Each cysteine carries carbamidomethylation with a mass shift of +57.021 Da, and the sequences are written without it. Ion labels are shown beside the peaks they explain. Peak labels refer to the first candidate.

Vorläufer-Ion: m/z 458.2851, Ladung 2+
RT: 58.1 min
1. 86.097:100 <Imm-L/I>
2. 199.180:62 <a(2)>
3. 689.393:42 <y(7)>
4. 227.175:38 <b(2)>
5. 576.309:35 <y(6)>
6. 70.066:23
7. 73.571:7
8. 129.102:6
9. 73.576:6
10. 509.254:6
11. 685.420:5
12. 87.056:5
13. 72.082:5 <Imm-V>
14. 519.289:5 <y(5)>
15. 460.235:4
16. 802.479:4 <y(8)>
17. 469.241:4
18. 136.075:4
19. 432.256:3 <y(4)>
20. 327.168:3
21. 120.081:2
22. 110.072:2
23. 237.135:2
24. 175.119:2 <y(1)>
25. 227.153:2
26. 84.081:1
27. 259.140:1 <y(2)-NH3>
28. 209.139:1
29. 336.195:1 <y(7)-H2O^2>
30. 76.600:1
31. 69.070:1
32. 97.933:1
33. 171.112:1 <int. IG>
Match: ILIGSGVTR
Estimated probability: 99%
Bonds covered: 6 of 8

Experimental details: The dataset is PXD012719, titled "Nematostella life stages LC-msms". Origin (species): Nematostella vectensis. Digest: trypsin. Instrument: Q Exactive, HCD.